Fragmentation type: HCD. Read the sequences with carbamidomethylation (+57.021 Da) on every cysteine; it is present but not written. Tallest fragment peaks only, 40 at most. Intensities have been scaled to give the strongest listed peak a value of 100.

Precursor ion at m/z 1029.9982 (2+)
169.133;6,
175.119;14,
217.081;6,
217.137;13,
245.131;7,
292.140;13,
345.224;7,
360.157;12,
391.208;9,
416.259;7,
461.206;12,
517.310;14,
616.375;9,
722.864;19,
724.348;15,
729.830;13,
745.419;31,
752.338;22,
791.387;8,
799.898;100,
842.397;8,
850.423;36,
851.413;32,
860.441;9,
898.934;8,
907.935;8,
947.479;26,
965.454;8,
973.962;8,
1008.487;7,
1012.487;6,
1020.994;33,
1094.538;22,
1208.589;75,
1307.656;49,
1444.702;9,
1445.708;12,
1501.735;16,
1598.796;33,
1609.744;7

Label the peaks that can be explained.
175.119 y1+ +R, 345.224 y3+ +GL, 416.259 y4+ +A, 517.310 y5+ +T, 616.375 y6+ +V, 745.419 y7+ +E, 860.441 y8+ +D, 947.479 y9+ +S, 1094.538 y10+ +F, 1208.589 y11+ +N, 1307.656 y12+ +V, 1444.702 y13+ +H, 722.864 y13++, 1501.735 y14+ +G, 1598.796 y15+ +P, 799.898 y15++, 850.423 y16++ +T, 907.935 y17++ +D, 245.131 b2+ +IM, 360.157 b3+ +D, 461.206 b4+ +T, 752.338 b7+ +PGH, 851.413 b8+ +V, 965.454 b9+ +N, 791.387 y15-NH3++, 898.934 y17-H2O++, 217.137 a2+, 724.348 a7+, 1020.994 precursor-H2O++, 217.081 int(DT), 292.140 int(PGH), 391.208 int(PGHV), 1445.708 y13+ iso1

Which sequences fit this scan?
- IMDTPGHVNFSDEVTAGLR, probability 0.99

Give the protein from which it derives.
116 kDa U5 small nuclear ribonucleoprotein component (EFTUD2, Q15029), residues 202 to 220.